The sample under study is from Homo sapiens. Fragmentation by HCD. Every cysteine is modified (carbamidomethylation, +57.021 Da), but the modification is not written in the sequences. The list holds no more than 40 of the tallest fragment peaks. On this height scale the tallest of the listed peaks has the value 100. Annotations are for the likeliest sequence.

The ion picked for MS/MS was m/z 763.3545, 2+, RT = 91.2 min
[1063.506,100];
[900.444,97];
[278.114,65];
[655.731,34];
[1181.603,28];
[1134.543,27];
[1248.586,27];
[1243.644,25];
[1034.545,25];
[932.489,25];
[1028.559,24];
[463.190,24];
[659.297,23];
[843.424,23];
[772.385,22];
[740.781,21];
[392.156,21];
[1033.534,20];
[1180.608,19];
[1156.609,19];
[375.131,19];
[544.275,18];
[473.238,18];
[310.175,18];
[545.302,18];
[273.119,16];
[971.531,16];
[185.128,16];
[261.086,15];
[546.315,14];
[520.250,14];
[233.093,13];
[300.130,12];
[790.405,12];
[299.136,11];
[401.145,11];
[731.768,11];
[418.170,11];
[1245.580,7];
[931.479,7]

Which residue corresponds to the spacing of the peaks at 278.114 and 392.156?
Gap of 114.042 observed, consistent with residue mass 114.043 for asparagine (N).

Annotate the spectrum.
310.18 (y2 +YK), 473.24 (y3 +Y), 544.28 (y4 +A), 659.30 (y5 +D), 772.39 (y6 +L), 843.42 (y7 +A), 900.44 (y8 +G), 1063.51 (y9 +Y), 1134.54 (y10 +A), 1248.59 (y11 +N), 278.11 (b2 +YN), 392.16 (b3 +N), 463.19 (b4 +A), 261.09 (b2-17), 375.13 (b3-17), 185.13 (int(AL)), 300.13 (int(NNA))

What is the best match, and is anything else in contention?
YNNAYGALDAYYK, confident